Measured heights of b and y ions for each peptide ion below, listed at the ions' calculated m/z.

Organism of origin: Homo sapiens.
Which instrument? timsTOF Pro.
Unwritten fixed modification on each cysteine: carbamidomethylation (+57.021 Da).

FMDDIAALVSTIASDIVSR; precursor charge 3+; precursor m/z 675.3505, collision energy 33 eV
  676.362 100% y6
  622.254 74% b5
  474.303 65% y4
  764.328 52% b7
  747.400 40% y7
  860.484 39% y8
  877.412 29% b8
  693.291 29% b6
  1048.563 28% y10
  262.151 18% y2
  589.330 18% y5
  961.531 15% y9
  1260.716 13% y12
  394.143 11% b3
  509.170 3% b4
  976.481 3% b9

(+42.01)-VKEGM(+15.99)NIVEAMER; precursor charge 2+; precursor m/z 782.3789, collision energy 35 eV
  847.434 100% y7
  304.162 89% y2
  435.202 88% y3
  734.350 76% y6
  1058.519 72% b9
  717.324 60% b6
  635.282 53% y5
  603.281 48% b5
  830.408 47% b7
  1129.556 44% b10
  506.239 39% y4
  961.477 32% y8

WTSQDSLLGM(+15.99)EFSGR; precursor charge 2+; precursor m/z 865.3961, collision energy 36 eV
  912.424 100% y8
  503.225 64% b4
  799.340 56% y7
  288.134 37% b2
  232.140 36% y2
  595.283 32% y5
  1025.508 32% y9
  818.368 31% b7
  1442.658 29% y13
  618.252 28% b5
  319.172 27% y3
  931.452 26% b8
  1555.673 26% b14
  1112.541 26% y10
  1543.706 24% y14
  705.284 22% b6
  375.166 21% b3
  1135.509 21% b10
  466.241 20% y4
  1355.626 18% y12
  988.473 15% b9
  742.319 14% y6
  1227.567 13% y11
  1411.620 12% b12

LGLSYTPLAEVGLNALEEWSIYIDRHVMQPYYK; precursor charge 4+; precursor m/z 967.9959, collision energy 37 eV
  635.340 100% b6
  806.901 62% y12²⁺
  916.514 58% b9
  732.393 49% b7
  570.292 49% y4
  1221.102 48% y19²⁺
  1045.556 46% b10

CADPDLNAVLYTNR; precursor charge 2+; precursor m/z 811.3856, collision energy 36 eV
  672.266 100% b6
  347.102 95% b3
  390.210 64% y3
  289.162 62% y2
  950.505 52% y8
  559.182 47% b5
  553.273 42% y4
  765.425 40% y6
  666.357 39% y5
  1069.498 39% b10
  836.462 36% y7
  956.414 36% b9
  857.346 31% b8
  786.309 27% b7
  1275.669 16% y11